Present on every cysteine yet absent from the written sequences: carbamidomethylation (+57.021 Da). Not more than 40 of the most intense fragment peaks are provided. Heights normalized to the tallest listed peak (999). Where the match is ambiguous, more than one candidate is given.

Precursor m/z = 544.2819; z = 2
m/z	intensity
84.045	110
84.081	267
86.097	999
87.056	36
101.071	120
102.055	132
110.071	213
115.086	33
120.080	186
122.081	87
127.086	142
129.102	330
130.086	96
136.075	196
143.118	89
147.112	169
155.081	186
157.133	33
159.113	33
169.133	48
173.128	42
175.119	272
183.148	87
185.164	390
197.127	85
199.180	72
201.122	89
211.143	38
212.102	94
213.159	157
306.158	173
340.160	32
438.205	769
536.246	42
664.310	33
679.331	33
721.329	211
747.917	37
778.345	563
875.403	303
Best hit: VLPGGGATEMR (0.99)
Molecular formula: C45H78N14O15S
Matched intensity: 67%
Order taken from the database: V1-L2, G6-A7, T8-E9
Fragment matches:
84.045: immonium E-H2O
86.097: immonium L/I
102.055: immonium E
127.086: int(PG-CO)
155.081: int(PG)
175.119: y1
183.148: int(LP-CO)
185.164: a2
211.143: int(LP)
212.102: int(PGG)
213.159: b2
306.158: y2
340.160: int(PGGGA)
438.205: y9 2+
536.246: y4
664.310: y6
721.329: y7
778.345: y8
875.403: y9

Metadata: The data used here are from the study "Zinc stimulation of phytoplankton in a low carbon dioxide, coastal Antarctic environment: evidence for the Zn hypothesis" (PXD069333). The sample: organism: marine phytoplankton community (marine metagenome); material: seawater particulate biomass on GFF filter; setting: coastal Antarctic surface ocean, shipboard incubation. Digestion of the proteins employed trypsin. Data acquired on Orbitrap Fusion.